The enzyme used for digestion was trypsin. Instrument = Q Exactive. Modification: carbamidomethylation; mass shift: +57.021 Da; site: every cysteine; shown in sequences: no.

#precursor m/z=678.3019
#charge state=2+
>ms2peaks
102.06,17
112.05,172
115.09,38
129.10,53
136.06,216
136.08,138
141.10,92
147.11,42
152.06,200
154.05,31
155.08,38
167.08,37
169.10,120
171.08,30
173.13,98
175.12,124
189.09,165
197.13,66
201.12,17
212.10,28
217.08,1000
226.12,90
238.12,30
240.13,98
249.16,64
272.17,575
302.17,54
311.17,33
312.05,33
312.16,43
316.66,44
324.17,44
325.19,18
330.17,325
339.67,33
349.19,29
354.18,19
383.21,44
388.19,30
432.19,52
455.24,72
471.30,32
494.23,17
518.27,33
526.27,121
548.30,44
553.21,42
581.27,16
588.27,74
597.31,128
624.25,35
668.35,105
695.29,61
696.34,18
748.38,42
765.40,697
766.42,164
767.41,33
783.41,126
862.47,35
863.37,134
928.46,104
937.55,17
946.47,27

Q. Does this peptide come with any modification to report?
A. Yes; phosphorylation on S11.

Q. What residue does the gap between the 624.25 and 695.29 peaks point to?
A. The interval measures 71.04 and matches alanine (A), residue mass 71.04.

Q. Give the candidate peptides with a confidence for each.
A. SEIYPAAAGGS(+79.97)PR 99%

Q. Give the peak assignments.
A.
217.08  b2
765.40  y9-H3PO4
272.17  y2
330.17  b3
189.09  a2
136.08  Y immonium
863.37  y9
597.31  y7-H3PO4
175.12  y1
526.27  y6-H3PO4
169.10  internal PA
668.35  y8-H3PO4
928.46  y10-H3PO4
240.13  internal PAA
141.10  internal PA-CO
455.24  y5-H3PO4
695.29  y7
302.17  a3
432.19  y9(2+)
383.21  y9-H3PO4(2+)
312.16  b3-H2O
553.21  y5
624.25  y6
311.17  internal PAAA
102.06  E immonium